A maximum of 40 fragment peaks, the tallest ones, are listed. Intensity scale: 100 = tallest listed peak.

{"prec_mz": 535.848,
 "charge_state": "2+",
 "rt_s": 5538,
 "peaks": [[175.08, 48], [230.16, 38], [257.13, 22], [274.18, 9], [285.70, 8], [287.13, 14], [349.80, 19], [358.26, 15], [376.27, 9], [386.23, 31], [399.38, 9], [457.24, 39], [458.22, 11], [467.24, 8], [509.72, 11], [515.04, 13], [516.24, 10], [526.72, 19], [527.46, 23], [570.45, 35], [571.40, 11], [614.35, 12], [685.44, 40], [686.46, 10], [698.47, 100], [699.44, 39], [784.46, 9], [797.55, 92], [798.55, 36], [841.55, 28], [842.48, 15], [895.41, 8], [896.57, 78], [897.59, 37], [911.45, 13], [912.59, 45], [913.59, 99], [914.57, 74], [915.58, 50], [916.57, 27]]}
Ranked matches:
1. [TMT6plex]-GVALQVVR	0.99
Formula: C45[13C]4H88N13[15N]O12 | Bond coverage: 7 of 7 | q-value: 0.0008 | From protein: Neuropilin-2 (NRP2, O60462) | Residues: 727-734 | Species: Homo sapiens | Order taken from the database: none
Peak assignments: 698.47: b(5); 797.55: b(6); 896.57: b(7); 175.08: y(1); 685.44: y(6); 699.44: b(5) M+1; 457.24: b(3); 897.59: b(7) M+1; 798.55: b(6) M+1; 570.45: b(4); 386.23: b(2); 257.13: y(2)-NH3; 526.72: precursor-H2O^2; 358.26: a(2); 287.13: b(1); 614.35: y(5); 458.22: b(3) M+1; 571.40: b(4) M+1; 686.46: y(6) M+1; 274.18: y(2); 784.46: y(7)

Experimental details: Organism of origin: Homo sapiens. Proteins were proteolysed with trypsin. Acquired on Orbitrap Fusion with CID. The fragment scans are low resolution (about ±0.5 m/z).